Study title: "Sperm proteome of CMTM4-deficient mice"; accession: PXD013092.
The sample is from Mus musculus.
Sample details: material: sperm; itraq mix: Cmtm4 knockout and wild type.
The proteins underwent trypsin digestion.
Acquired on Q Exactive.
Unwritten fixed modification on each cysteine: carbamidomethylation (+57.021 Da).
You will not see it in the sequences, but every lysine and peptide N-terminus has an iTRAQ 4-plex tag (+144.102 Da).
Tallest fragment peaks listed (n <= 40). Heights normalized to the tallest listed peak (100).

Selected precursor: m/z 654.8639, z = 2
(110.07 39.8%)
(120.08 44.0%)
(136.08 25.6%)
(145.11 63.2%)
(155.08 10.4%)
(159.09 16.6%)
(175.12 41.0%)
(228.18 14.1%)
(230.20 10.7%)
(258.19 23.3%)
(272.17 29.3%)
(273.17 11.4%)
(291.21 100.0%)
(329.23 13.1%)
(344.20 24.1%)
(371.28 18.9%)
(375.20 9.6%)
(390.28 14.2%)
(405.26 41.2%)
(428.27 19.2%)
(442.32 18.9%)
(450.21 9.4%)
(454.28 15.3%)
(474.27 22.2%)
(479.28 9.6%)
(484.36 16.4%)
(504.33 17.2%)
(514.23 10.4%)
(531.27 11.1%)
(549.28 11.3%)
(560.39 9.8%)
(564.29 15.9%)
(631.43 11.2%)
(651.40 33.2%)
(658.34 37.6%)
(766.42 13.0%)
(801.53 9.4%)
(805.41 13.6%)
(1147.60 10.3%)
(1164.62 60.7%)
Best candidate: PGMLDFVNK - 0.99
Calculated mass: 1307.7151 Da
Precursor mass error: -1.4 ppm
Share of listed intensity explained: 40%
Species: Mus musculus
Order not fixed by the main ion series: P1-L4
Assignments:
| m/z | ion |
|---|---|
| 120.08 | imm. F |
| 145.11 | whole tag |
| 291.21 | y1 |
| 375.20 | y5-NH3++ |
| 405.26 | y2 |
| 504.33 | y3 |
| 651.40 | y4 |
| 658.34 | b5 |
| 766.42 | y5 |
| 805.41 | b6 |